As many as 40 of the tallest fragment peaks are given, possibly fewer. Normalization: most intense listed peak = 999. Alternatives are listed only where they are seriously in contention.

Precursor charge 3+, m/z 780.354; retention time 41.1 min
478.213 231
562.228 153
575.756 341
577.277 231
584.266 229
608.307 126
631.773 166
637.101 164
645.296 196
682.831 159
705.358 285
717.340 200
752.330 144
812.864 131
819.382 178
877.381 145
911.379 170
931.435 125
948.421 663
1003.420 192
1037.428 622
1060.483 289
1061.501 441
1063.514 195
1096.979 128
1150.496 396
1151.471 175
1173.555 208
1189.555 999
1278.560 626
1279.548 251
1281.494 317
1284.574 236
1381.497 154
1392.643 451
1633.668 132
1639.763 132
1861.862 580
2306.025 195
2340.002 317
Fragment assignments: 478.213 y4, 575.756 b10++, 577.277 y5, 752.330 b13-NH3++, 819.382 y7, 877.381 b8, 931.435 b16++, 948.421 y8, 1037.428 b9, 1061.501 y9, 1096.979 b19++, 1150.496 b10, 1189.555 y10, 1278.560 b11, 1861.862 b16
ID: KM(+15.99)IEAGAC(+57.02)C(+57.02)IQIENQVSDEK
Assignment confidence: 90%
Could also be: none
Elemental formula: C94H159N27O36S3 | Theoretical neutral mass: 2338.0603 Da | Explained intensity: 53% | Bond coverage: 9 of 19 | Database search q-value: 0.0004

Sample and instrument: Digestion: trypsin. Data acquired on timsTOF Pro.